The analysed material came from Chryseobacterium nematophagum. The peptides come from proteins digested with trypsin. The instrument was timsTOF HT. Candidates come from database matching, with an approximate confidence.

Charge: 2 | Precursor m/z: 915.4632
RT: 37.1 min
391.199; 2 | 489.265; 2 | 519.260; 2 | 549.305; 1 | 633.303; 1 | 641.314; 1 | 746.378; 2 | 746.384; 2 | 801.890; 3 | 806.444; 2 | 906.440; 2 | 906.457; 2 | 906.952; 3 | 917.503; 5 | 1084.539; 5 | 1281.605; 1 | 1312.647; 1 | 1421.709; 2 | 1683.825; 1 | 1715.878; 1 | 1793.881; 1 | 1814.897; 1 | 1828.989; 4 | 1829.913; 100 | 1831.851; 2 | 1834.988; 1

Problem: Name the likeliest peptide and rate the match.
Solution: NLYQNIYDKETMIGK [0.99]

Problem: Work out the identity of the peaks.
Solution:
391.199,b3
519.260,b4
549.305,y5
633.303,b5
641.314,b10^2
746.384,b6
801.890,y13^2
806.444,y7
906.457,prec-18^2
906.952,prec-17^2
1084.539,y9
1281.605,b10
1421.709,y12-18
1683.825,b14
1715.878,y14
1829.913,prec

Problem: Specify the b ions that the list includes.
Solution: b3, b4, b5, b6, b10 and b14.

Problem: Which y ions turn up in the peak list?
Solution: y5, y7, y9, y13 and y14.

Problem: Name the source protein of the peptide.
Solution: Uncharacterized protein (D1632_16755, A0A3M7L7H2), residues 58 to 72; it is shared, with other genes numbering 1.

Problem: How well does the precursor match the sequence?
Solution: Calculated m/z 915.4587 implies an error of +4.9 ppm.